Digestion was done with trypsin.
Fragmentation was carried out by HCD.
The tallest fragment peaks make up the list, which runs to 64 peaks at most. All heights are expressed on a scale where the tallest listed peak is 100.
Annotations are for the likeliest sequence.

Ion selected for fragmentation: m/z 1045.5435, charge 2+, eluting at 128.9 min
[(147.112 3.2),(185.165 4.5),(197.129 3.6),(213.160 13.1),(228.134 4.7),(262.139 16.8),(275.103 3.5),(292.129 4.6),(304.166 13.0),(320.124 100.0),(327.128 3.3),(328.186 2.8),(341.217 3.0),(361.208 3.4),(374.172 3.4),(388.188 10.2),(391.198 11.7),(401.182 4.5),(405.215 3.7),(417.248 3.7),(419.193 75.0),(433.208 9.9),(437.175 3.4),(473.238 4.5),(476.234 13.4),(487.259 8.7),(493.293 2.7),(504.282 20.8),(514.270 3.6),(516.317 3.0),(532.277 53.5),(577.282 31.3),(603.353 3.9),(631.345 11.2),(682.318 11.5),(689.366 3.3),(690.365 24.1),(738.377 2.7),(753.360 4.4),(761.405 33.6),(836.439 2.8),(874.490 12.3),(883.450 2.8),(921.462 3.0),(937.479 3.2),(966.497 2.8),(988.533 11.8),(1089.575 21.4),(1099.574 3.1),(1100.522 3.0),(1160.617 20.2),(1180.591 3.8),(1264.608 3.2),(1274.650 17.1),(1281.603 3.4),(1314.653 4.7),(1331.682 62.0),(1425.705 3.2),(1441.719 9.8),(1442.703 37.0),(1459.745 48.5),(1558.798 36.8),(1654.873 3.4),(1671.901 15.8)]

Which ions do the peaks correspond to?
[(147.112, "y1"), (262.139, "y2"), (361.208, "y3"), (476.234, "y4"), (577.282, "y5"), (690.365, "y6"), (761.405, "y7"), (874.490, "y8"), (988.533, "y9"), (1089.575, "y10"), (1160.617, "y11"), (1274.650, "y12"), (1331.682, "y13"), (1459.745, "y14"), (1558.798, "y15"), (1671.901, "y16"), (836.439, "y16^2"), (320.124, "b3"), (419.193, "b4"), (532.277, "b5"), (631.345, "b6"), (1314.653, "y13-NH3"), (1441.719, "y14-H2O"), (1442.703, "y14-NH3"), (1654.873, "y16-NH3"), (401.182, "b4-H2O"), (514.270, "b5-H2O"), (292.129, "a3"), (391.198, "a4"), (504.282, "a5"), (603.353, "a6"), (185.165, "VL-CO internal"), (213.160, "VL internal"), (228.134, "VQ internal"), (304.166, "GFV internal"), (341.217, "LVQ internal"), (417.248, "GFVL internal")]

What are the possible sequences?
DGFVLVQGNATNLALTDVDK, very high, 99%

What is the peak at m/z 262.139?
mz=262.139; ion=y2; description=the last 2 residues (DK), charge 1+

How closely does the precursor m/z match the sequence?
theoretical_mz=1045.5419; error=+1.6 ppm.